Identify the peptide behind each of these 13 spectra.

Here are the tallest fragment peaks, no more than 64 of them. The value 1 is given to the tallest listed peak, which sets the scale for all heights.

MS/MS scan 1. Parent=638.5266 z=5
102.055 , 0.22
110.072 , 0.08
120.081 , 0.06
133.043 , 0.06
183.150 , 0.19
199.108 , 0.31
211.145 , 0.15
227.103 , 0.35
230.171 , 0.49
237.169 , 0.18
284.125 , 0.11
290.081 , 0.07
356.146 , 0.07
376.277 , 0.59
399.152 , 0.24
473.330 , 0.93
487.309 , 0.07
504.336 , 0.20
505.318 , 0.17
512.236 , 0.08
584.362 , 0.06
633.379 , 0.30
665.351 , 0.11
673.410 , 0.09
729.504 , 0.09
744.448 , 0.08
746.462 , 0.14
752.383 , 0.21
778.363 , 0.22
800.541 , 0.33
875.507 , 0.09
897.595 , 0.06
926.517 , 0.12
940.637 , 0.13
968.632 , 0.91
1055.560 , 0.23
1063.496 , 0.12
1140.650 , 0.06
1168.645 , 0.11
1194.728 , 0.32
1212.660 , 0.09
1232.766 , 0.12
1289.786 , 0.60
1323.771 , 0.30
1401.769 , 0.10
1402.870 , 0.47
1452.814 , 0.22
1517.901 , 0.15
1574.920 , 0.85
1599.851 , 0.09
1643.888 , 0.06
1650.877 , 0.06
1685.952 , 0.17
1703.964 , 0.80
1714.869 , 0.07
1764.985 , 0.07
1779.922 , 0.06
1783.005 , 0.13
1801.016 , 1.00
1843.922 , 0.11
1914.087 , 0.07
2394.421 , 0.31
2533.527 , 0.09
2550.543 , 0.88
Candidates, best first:
1) [TMT6plex]-K[TMT6plex]AAAPAPEEEM[Oxidation]DEC[Carbamidomethyl]EQALAAEPK[TMT6plex]: 99%
Molecular formula: C127[13C]12H225N30[15N]3O47S2
Residues the ladder does not order: K1-A3, P7-E8, C14-L18, A20-E21
Assignments: 473.33 [y2]; 968.63 [b6]; 376.28 [y1]; 230.17 [cleaved tag]; 800.54 [b4]; 1194.73 [b8]; 1323.77 [b9]; 1452.81 [b10]; 102.06 [imm(E)]; 237.17 [y2^2]; 940.64 [a6]; 1168.65 [y9-NH3]; 1843.92 [b13]; 673.41 [y4]; 1599.85 [b11]; 729.50 [b3]; 744.45 [y5]; 356.15 [int PEE]; 1714.87 [b12]; 133.04 [imm(C(cam))]; 897.60 [b5]; 1779.92 [b13-CH4SO]; 1650.88 [b12-CH4SO]; 584.36 [y3-H2O]

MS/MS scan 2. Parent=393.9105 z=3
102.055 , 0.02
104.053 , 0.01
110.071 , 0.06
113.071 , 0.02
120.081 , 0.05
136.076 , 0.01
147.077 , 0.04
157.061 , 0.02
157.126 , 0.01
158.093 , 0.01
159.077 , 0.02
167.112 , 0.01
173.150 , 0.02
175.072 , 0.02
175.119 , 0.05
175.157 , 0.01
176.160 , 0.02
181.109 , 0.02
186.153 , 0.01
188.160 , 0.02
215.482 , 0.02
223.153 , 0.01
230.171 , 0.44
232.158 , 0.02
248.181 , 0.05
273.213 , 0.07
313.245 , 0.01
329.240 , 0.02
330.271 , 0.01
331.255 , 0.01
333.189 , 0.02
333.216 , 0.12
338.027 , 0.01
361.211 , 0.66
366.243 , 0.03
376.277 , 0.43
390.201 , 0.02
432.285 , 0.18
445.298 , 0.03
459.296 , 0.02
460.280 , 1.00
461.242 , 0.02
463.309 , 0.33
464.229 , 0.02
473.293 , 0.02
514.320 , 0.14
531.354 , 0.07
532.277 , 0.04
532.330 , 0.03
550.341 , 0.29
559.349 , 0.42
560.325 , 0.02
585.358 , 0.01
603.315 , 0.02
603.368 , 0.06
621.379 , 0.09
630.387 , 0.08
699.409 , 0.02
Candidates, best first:
1) [TMT6plex]-MVVASSK[TMT6plex]: 99%
Molecular formula: C46[13C]8H96N10[15N]2O14S
Residues the ladder does not order: none
Assignments: 460.28 [b2]; 361.21 [b1]; 230.17 [cleaved tag]; 376.28 [y1]; 559.35 [b3]; 463.31 [y2]; 550.34 [y3]; 432.29 [a2]; 333.22 [a1]; 621.38 [y4]; 630.39 [b4]; 531.35 [a3]; 603.37 [y4-H2O]; 147.08 [int SS-CO]; 532.33 [y3-H2O]; 445.30 [y2-H2O]; 232.16 [y2^2]; 159.08 [int AS]; 699.41 [b5-H2O]; 157.06 [int SS-H2O]; 175.07 [int SS]; 223.15 [y2-H2O^2]; 104.05 [imm(M)]

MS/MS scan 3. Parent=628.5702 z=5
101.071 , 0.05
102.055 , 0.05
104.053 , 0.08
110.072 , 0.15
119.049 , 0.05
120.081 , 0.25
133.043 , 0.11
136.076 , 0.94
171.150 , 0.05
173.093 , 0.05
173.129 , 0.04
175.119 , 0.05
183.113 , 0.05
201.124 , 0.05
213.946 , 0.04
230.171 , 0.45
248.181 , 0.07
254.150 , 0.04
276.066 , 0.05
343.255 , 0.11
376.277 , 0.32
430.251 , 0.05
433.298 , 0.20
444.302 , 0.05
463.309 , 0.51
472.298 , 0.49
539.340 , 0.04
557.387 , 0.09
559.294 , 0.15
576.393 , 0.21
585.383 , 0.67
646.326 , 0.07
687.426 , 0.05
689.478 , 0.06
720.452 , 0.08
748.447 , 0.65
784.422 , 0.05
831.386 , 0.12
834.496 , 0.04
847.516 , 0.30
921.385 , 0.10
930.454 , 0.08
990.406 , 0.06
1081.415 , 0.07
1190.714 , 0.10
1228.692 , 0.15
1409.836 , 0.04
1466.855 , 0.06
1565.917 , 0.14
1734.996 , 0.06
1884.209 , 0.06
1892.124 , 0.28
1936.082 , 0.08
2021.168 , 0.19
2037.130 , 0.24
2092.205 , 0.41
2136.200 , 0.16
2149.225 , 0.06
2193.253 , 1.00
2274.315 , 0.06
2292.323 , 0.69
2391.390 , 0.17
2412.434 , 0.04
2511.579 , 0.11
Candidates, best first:
1) [TMT6plex]-LEIYVVTAEGLRPVK[TMT6plex]EVGMYGK[TMT6plex]: 99%
Molecular formula: C136[13C]12H243N30[15N]3O38S
Residues the ladder does not order: G10-R12, P13-V17, M19-Y20
Assignments: 2193.25 [y16]; 136.08 [imm(Y)]; 2292.32 [y17]; 585.38 [b3]; 748.45 [b4]; 472.30 [b2]; 230.17 [cleaved tag]; 2092.21 [y15]; 376.28 [y1]; 847.52 [b5]; 1892.12 [y13]; 433.30 [y2]; 2021.17 [y14]; 2391.39 [y18]; 1565.92 [y10]; 343.26 [b1]; 557.39 [a3]; 720.45 [a4]; 104.05 [imm(M)]; 2274.32 [y17-H2O]; 444.30 [a2]; 201.12 [int VT]; 102.06 [imm(E)]; 183.11 [int VT-H2O]; 784.42 [y5]; 173.09 [int TA]; 2412.43 [b18]; 173.13 [int VT-CO]

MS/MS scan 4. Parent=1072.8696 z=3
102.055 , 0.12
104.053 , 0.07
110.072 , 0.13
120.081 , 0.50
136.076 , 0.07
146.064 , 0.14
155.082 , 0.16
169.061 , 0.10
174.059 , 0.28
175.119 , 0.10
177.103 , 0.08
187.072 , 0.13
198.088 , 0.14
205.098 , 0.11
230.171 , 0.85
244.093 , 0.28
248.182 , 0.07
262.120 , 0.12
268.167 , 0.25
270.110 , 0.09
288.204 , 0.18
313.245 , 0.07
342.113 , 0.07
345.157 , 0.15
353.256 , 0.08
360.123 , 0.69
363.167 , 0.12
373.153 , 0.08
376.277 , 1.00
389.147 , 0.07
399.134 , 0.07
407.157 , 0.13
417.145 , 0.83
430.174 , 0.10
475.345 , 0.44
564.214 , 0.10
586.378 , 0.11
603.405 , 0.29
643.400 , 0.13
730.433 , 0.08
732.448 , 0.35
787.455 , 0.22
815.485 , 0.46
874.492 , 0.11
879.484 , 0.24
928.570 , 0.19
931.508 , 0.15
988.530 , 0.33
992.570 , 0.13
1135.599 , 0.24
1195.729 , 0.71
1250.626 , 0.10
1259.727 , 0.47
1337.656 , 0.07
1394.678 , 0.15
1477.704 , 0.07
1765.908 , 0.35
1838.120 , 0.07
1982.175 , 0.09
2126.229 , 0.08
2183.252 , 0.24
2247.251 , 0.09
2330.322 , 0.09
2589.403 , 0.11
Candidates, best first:
1) [Acetyl]-MEGGFGSDFGGSGSGK[TMT6plex]LDPGLIM[Oxidation]EQVK[TMT6plex]: 90%
Molecular formula: C134[13C]8H224N32[15N]2O46S2
Residues the ladder does not order: E2-G3, G6-F9, G10-D18, P19-L21
Assignments: 376.28 [y1]; 230.17 [cleaved tag]; 417.15 [b4]; 1195.73 [y9-CH4SO]; 360.12 [b3]; 120.08 [imm(F)]; 1259.73 [y9]; 815.49 [y5-CH4SO]; 475.35 [y2]; 732.45 [y4]; 603.41 [y3]; 174.06 [b1]; 244.09 [int EGG]; 268.17 [int PGL]; 2183.25 [y18-CH4SO]; 879.48 [y5]; 928.57 [y6-CH4SO]; 155.08 [int PG]; 146.06 [a1]; 643.40 [int GK[TMT6plex]LD]; 187.07 [int EG]; 407.16 [int FGSD]; 992.57 [y6]; 102.06 [imm(E)]; 262.12 [int GGF]; 586.38 [y3-NH3]; 205.10 [int GF]; 2589.40 [y22-CH4SO]; 169.06 [int EG-H2O]; 564.21 [b5]; 2330.32 [y19-CH4SO]; 270.11 [int DPG]; 1982.18 [y15-CH4SO]; 2247.25 [y18]; 177.10 [int GF-CO]; 2126.23 [y17-CH4SO]; 104.05 [imm(M)]; 342.11 [b3-H2O]; 399.13 [b4-H2O]; 389.15 [a4]; 1838.12 [y13-CH4SO]

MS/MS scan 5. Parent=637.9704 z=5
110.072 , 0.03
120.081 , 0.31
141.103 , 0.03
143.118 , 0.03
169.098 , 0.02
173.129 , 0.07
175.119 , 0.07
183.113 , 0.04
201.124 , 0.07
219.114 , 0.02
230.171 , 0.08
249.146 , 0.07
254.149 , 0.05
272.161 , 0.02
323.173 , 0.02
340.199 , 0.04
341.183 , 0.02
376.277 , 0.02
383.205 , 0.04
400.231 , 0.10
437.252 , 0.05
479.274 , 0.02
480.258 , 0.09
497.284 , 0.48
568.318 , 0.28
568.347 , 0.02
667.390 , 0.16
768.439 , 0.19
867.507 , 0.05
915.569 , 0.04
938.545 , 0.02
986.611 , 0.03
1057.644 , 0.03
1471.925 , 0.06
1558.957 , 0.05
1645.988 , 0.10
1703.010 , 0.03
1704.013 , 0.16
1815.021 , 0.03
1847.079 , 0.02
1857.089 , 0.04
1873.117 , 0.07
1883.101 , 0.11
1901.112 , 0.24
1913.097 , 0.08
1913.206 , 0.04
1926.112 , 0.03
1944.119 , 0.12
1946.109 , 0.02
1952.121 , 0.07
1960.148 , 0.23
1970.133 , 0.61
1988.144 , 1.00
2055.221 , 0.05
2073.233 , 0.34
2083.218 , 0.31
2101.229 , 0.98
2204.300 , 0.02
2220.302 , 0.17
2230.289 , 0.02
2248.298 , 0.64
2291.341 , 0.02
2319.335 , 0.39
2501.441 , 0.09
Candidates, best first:
1) [TMT6plex]-GAAK[TMT6plex]EAAGK[TMT6plex]SSGPTSLFAVTVAPPGAR: 99%
Molecular formula: C133[13C]12H240N35[15N]3O41
Residues the ladder does not order: G1-E5, G8-K9, P13-T14, P24-A26
Assignments: 1988.14 [b15]; 2101.23 [b16]; 2248.30 [b17]; 1970.13 [b15-H2O]; 497.28 [y5]; 2319.34 [b18]; 2073.23 [a16]; 120.08 [imm(F)]; 2083.22 [b16-H2O]; 568.32 [y6]; 1901.11 [b14]; 1960.15 [a15]; 768.44 [y8]; 2220.30 [a17]; 667.39 [y7]; 1883.10 [b14-H2O]; 400.23 [y4]; 1645.99 [b11]; 480.26 [y5-NH3]; 2501.44 [b20-H2O]; 230.17 [cleaved tag]; 175.12 [y1]; 173.13 [int SL-CO]; 249.15 [y5^2]; 1873.12 [a14]; 201.12 [int SL]; 1471.93 [b9]; 1558.96 [b10]; 254.15 [int AVT-H2O]; 867.51 [y9]; 383.21 [y4-NH3]; 915.57 [b5]; 183.11 [int SL-H2O]; 1057.64 [b7]; 986.61 [b6]; 141.10 [int AP-CO]; 1703.01 [b12]; 169.10 [int AP]; 219.11 [int FA]; 2291.34 [a18]; 272.16 [int AVT]; 938.55 [y10]; 323.17 [int APPG]; 568.35 [b12^3]; 2230.29 [b17-H2O]

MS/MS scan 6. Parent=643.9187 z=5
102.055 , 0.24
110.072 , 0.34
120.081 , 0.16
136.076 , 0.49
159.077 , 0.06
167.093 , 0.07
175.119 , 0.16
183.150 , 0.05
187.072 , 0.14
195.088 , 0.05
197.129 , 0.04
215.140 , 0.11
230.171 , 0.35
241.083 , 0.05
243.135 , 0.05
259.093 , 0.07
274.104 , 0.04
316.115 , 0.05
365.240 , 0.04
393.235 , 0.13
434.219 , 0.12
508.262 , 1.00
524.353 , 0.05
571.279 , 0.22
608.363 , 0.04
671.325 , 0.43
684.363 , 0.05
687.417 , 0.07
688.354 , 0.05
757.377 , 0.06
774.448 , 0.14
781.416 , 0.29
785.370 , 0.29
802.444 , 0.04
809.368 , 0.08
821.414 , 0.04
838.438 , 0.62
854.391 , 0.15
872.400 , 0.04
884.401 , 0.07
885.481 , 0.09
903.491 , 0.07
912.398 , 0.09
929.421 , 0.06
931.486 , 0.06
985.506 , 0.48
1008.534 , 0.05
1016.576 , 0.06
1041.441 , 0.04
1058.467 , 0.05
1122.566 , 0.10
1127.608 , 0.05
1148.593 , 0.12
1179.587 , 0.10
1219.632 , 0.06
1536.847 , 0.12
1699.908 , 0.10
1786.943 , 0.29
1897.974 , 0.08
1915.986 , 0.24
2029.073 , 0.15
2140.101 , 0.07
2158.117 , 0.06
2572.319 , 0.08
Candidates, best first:
1) [TMT6plex]-YDYNSGEELESYK[TMT6plex]GHFGPIHC[Carbamidomethyl]VR: 99%
Molecular formula: C138[13C]8H213N35[15N]2O43S
Residues the ladder does not order: C21-V22
Assignments: 508.26 [b2]; 838.44 [y7]; 136.08 [imm(Y)]; 985.51 [y8]; 671.33 [b3]; 230.17 [cleaved tag]; 110.07 [imm(H)]; 781.42 [y6]; 1786.94 [y13]; 785.37 [b4]; 102.06 [imm(E)]; 1915.99 [y14]; 571.28 [y4]; 175.12 [y1]; 120.08 [imm(F)]; 2029.07 [y15]; 854.39 [b5-H2O]; 187.07 [int GE]; 393.24 [b1]; 434.22 [y3]; 1536.85 [y11]; 215.14 [int EL-CO]; 1122.57 [y9]; 1179.59 [y10]; 1699.91 [y12]; 912.40 [b6-NH3]; 1897.97 [y14-H2O]; 167.09 [int GH-CO]; 259.09 [int EE]; 2140.10 [y16-H2O]; 2158.12 [y16]; 757.38 [a4]; 929.42 [b6]; 159.08 [int GE-CO]; 316.12 [int GEE]; 684.36 [y5]; 195.09 [int GH]; 243.14 [int EL]; 1058.47 [b7]; 241.08 [int EE-H2O]; 608.36 [int SYK[TMT6plex]]; 274.10 [int SGE]; 821.41 [y7-NH3]; 872.40 [b5]; 1041.44 [b7-NH3]; 365.24 [a1]

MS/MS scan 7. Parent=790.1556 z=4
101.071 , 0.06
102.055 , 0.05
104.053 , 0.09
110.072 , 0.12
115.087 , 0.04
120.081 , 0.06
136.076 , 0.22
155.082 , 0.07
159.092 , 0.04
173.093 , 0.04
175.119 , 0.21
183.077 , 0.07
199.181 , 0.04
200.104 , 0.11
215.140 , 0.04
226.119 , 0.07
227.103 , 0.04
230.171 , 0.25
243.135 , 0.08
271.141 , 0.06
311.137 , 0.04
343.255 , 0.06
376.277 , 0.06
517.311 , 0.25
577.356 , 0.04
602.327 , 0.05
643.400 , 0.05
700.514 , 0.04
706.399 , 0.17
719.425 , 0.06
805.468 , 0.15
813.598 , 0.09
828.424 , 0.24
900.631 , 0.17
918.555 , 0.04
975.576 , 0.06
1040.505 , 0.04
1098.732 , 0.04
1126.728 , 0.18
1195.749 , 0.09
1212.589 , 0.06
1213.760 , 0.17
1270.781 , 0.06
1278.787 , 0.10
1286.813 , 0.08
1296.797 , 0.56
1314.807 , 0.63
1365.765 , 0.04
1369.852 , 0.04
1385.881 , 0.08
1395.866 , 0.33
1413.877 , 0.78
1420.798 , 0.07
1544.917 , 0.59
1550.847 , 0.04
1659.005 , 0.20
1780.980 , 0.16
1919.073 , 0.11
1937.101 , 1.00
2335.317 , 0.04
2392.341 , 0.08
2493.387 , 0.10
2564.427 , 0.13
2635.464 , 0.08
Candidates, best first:
1) [TMT6plex]-IYAEVLGYGLSGDAGHITAPDPEGEGALR: 90%
Molecular formula: C137[13C]4H218N35[15N]O46
Residues the ladder does not order: Y2-A3, Y8-I17, T18-A19, P20-D21, P22-E23, G24-L28
Assignments: 230.17 [cleaved tag]; 828.42 [y8]; 136.08 [imm(Y)]; 175.12 [y1]; 706.40 [b4]; 805.47 [b5]; 110.07 [imm(H)]; 343.26 [b1]; 975.58 [b7]; 1212.59 [y12]; 602.33 [y6]; 102.06 [imm(E)]; 918.56 [b6]; 1040.51 [y10]; 577.36 [b3]

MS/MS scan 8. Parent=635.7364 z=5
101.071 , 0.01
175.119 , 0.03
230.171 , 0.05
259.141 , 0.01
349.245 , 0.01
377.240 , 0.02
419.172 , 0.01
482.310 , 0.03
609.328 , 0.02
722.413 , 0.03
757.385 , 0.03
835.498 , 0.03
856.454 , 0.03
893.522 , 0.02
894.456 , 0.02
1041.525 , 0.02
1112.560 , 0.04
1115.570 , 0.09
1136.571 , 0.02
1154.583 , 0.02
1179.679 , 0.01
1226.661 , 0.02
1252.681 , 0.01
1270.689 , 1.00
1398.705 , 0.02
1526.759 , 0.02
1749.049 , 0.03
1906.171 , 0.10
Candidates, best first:
1) [TMT6plex]-FGGEHVPNSPFQVTALAGDQPSVQPPLR: 90%
Molecular formula: C140[13C]4H221N38[15N]O42
Residues the ladder does not order: G2-H5, P7-S9, P10-F11, V13-Q20, P21-Q24, P25-L27
Assignments: 230.17 [cleaved tag]; 856.45 [b6]; 175.12 [y1]; 482.31 [y4]; 757.39 [b5]; 893.52 [y8]; 1154.58 [b9]; 377.24 [b1]; 1526.76 [b12]; 1136.57 [b9-H2O]; 1398.71 [b11]; 349.25 [a1]; 101.07 [imm(Q)]

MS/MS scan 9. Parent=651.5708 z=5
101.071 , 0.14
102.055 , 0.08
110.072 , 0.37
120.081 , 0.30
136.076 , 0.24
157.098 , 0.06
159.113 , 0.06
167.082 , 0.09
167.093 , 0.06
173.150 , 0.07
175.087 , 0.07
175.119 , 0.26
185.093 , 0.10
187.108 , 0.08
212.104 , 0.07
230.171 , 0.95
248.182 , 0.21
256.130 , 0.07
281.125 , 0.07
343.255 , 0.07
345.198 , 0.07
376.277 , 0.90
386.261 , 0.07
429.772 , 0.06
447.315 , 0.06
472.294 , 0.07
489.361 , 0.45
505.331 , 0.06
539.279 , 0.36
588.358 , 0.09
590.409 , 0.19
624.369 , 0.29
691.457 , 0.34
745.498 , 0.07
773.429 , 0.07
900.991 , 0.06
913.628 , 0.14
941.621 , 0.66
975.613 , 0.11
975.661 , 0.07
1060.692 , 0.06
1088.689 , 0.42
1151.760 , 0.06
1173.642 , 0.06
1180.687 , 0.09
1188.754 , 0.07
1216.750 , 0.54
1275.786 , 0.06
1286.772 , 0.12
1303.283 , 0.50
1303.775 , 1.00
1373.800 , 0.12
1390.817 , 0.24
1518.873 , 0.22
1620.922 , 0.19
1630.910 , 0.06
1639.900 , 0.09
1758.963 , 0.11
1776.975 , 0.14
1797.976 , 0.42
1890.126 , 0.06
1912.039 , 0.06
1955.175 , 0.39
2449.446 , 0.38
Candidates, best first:
1) [TMT6plex]-GK[TMT6plex]TPVFQSSQTSSVSSVNPSVTTIK[TMT6plex]: 90%
Molecular formula: C134[13C]12H244N33[15N]3O46
Residues the ladder does not order: G1-T3, P4-V5, T11-V21
Assignments: 1303.78 [b8]; 230.17 [cleaved tag]; 376.28 [y1]; 941.62 [b5]; 1216.75 [b7]; 489.36 [y2]; 1088.69 [b6]; 691.46 [y4]; 120.08 [imm(F)]; 1390.82 [b9]; 1518.87 [b10]; 590.41 [y3]; 101.07 [imm(Q)]; 913.63 [a5]; 185.09 [int PS]; 167.08 [int PS-H2O]; 187.11 [int SV]; 212.10 [int NP]; 1188.75 [a7]; 745.50 [b3]; 159.11 [int SV-CO]; 157.10 [int PS-CO]; 1060.69 [a6]; 1275.79 [a8]

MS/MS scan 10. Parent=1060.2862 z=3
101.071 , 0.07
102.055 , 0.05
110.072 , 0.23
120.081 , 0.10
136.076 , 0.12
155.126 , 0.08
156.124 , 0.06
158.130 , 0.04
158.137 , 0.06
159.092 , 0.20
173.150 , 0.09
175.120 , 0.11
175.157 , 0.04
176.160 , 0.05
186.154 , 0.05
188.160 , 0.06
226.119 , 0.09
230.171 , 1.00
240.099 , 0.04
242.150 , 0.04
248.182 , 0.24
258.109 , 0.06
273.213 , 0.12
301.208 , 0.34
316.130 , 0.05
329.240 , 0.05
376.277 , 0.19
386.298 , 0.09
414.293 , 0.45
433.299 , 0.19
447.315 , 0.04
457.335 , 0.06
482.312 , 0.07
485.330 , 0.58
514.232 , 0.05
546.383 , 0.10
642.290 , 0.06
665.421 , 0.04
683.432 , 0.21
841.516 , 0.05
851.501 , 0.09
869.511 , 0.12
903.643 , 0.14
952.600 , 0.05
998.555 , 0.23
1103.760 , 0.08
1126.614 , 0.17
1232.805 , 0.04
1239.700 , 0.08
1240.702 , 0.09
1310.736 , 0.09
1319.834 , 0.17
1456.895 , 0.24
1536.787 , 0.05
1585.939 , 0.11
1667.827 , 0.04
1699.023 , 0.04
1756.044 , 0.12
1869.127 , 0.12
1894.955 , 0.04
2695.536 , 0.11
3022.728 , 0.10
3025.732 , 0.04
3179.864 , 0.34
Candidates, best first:
1) [TMT6plex]-ALAPTWEQLALGLEHSETVK[TMT6plex]IGK[TMT6plex]: 99%
Molecular formula: C137[13C]12H243N32[15N]3O40
Residues the ladder does not order: P4-T5, T18-V19
Assignments: 230.17 [cleaved tag]; 485.33 [b3]; 414.29 [b2]; 301.21 [b1]; 1456.90 [y9]; 998.56 [b7]; 110.07 [imm(H)]; 683.43 [b5]; 159.09 [imm(W)]; 376.28 [y1]; 433.30 [y2]; 1126.61 [b8]; 1319.83 [y8]; 903.64 [y4]; 869.51 [b6]; 1756.04 [y12]; 273.21 [a1]; 1869.13 [y13]; 1585.94 [y10]; 546.38 [y3]; 1310.74 [b10]; 386.30 [a2]; 1240.70 [b9 iso1]; 851.50 [b6-H2O]; 1103.76 [y6]; 1239.70 [b9]; 101.07 [imm(Q)]; 457.34 [a3]; 258.11 [int EQ]; 642.29 [int PTWEQ]; 514.23 [int PTWE]; 841.52 [a6]; 102.06 [imm(E)]; 316.13 [int WE]; 1699.02 [y11]; 240.10 [int EQ-H2O]; 242.15 [int QL]; 665.42 [b5-H2O]; 1232.81 [y7]

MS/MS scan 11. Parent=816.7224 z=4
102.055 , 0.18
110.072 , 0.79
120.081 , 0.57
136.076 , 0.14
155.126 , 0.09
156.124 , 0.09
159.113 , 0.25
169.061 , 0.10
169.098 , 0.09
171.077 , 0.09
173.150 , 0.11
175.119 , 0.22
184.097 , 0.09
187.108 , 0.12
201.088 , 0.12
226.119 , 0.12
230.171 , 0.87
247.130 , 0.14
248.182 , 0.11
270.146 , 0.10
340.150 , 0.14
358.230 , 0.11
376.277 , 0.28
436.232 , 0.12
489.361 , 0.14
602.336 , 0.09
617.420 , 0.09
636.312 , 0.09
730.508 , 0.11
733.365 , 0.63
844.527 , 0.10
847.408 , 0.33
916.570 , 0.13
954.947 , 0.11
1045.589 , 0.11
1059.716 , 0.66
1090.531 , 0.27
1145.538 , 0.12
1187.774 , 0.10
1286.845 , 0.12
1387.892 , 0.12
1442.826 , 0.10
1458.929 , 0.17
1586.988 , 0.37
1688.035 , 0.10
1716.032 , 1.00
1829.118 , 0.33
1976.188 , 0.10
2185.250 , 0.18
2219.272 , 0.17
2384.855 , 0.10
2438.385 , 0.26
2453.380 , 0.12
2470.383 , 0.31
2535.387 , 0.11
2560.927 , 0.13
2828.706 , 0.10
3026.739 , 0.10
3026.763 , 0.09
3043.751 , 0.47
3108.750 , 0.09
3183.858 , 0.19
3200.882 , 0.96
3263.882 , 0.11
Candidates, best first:
1) [TMT6plex]-QLSSEK[TMT6plex]LM[Oxidation]DK[TMT6plex]EQQVADLQLK[TMT6plex]: 90%
Molecular formula: C131[13C]16H251N31[15N]4O44S
Residues the ladder does not order: L2-V14, A15-D16
Assignments: 230.17 [cleaved tag]; 2470.38 [b16-CH4SO]; 376.28 [y1]; 2185.25 [b13-CH4SO]; 102.06 [imm(E)]; 489.36 [y2]; 916.57 [y6]; 358.23 [b1]; 3263.88 [precursor]; 730.51 [y4]; 1442.83 [b9-CH4SO]; 617.42 [y3]

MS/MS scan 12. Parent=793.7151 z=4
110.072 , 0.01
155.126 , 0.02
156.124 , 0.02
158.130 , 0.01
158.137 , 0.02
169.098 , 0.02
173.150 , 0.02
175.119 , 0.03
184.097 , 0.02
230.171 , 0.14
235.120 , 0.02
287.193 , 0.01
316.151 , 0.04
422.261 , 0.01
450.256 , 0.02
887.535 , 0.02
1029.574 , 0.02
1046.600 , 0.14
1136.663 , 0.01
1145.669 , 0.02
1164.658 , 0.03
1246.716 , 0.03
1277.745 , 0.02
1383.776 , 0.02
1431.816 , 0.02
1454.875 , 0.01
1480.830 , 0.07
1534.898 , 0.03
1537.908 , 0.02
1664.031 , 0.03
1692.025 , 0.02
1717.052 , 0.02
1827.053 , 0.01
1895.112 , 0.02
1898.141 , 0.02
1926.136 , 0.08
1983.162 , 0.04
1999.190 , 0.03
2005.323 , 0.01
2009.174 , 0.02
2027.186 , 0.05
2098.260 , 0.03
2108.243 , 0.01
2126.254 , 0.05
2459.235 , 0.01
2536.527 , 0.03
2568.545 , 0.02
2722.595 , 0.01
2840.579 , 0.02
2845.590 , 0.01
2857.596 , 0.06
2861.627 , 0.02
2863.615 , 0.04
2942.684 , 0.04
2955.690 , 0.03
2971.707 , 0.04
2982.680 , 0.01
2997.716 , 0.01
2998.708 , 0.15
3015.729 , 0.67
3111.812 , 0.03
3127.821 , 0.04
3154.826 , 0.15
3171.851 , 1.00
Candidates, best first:
1) [TMT6plex]-GYWGNK[TMT6plex]IGK[TMT6plex]PHTVPC[Carbamidomethyl]K[TMT6plex]VTGR: 99%
Molecular formula: C133[13C]16H239N35[15N]4O34S
Residues the ladder does not order: G4-K6, G8-K9, P14-G19
Assignments: 3171.85 [precursor]; 230.17 [cleaved tag]; 1046.60 [y7]; 1926.14 [b11]; 1480.83 [y11]; 2126.25 [b13]; 2027.19 [b12]; 2098.26 [a13]; 1999.19 [a12]; 1664.03 [a9]; 175.12 [y1]; 1246.72 [y9]; 1164.66 [b6]; 2536.53 [y17]; 1145.67 [y8]; 1692.03 [b9]; 1895.11 [y13]; 2009.17 [b12-H2O]; 1277.75 [b7]; 1898.14 [a11]; 1029.57 [y7-NH3]; 450.26 [b2]; 1383.78 [y10]; 2997.72 [b19]; 287.19 [b1]; 110.07 [imm(H)]; 2108.24 [b13-H2O]; 2722.60 [y18]; 1136.66 [a6]; 422.26 [a2]

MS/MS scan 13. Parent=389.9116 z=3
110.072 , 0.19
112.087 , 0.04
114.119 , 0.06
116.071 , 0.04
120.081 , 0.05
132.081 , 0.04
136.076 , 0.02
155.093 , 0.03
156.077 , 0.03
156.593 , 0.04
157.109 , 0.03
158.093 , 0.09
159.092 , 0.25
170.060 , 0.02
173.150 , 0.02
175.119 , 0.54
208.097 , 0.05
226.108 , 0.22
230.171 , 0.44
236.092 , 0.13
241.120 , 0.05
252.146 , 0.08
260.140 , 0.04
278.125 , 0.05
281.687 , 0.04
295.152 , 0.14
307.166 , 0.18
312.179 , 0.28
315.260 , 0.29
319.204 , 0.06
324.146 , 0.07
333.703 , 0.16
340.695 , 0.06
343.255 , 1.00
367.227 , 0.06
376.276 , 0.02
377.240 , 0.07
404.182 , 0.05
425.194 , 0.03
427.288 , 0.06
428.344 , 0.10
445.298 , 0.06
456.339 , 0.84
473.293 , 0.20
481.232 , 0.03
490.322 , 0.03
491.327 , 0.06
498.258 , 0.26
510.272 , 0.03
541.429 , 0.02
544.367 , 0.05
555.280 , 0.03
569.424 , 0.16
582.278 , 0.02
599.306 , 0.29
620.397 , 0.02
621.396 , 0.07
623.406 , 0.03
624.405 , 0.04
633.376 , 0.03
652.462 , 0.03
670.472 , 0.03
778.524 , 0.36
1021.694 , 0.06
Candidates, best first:
1) [TMT6plex]-IIITWHR: 98%
Molecular formula: C53[13C]4H91N14[15N]O11
Residues the ladder does not order: none
Assignments: 343.26 [b1]; 456.34 [b2]; 175.12 [y1]; 230.17 [cleaved tag]; 315.26 [a1]; 599.31 [y4]; 312.18 [y2]; 498.26 [y3]; 159.09 [imm(W)]; 110.07 [imm(H)]; 569.42 [b3]; 295.15 [y2-NH3]; 428.34 [a2]; 158.09 [y1-NH3]; 324.15 [int WH]; 241.12 [y3-NH3^2]; 112.09 [imm(R-NH3)]; 156.59 [y2^2]; 425.19 [int TWH]; 481.23 [y3-NH3]; 652.46 [b4-H2O]; 670.47 [b4]; 157.11 [y1-H2O]; 541.43 [a3]; 582.28 [y4-NH3]

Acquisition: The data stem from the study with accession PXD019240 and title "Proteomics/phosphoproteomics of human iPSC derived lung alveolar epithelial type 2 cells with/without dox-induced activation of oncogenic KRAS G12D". Organism: Homo sapiens. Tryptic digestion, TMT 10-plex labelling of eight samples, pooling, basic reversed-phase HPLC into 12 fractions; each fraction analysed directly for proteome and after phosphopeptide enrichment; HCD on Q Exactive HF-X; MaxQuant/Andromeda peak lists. Digestion of the proteins employed trypsin. Instrument | Q Exactive HF-X. Fragment m/z values are singly charged equivalents where a charge could be assigned, and as recorded otherwise.